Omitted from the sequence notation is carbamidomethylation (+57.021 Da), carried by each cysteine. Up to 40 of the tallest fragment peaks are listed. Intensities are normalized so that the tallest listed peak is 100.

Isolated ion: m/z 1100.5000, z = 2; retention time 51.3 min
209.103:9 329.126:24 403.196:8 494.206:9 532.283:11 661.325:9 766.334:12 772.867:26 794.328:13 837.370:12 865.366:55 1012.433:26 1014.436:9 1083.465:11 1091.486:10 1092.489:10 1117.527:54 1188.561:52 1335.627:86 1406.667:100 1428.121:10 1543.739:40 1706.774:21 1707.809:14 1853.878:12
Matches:
1. VSCFYHAFAGAEQAETAANR (confidence 90%)
Calculated mass: 2198.9804 Da; Explained intensity: 80%; Backbone bonds with an ion: 7 of 19; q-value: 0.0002; Precursor neutral mass: 2198.985 Da; Peptide ends: one end was not made by the enzyme; Order not shown by the fragments: V1-F4, Y5-H6, G10-A14, T16-R20
Matched peaks: 209.103 is internal-HA; 329.126 is b3-H2O; 494.206 is b4; 532.283 is y5; 661.325 is y6; 766.334 is a6; 794.328 is b6; 837.370 is a7; 865.366 is b7; 1012.433 is b8; 1083.465 is b9; 1091.486 is precursor-H2O^2+; 1117.527 is y11; 1188.561 is y12; 1335.627 is y13; 1406.667 is y14; 1706.774 is y16

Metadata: The sample originates from Mus musculus. Enzyme used for proteolysis: trypsin. Instrument for these spectra: Q Exactive.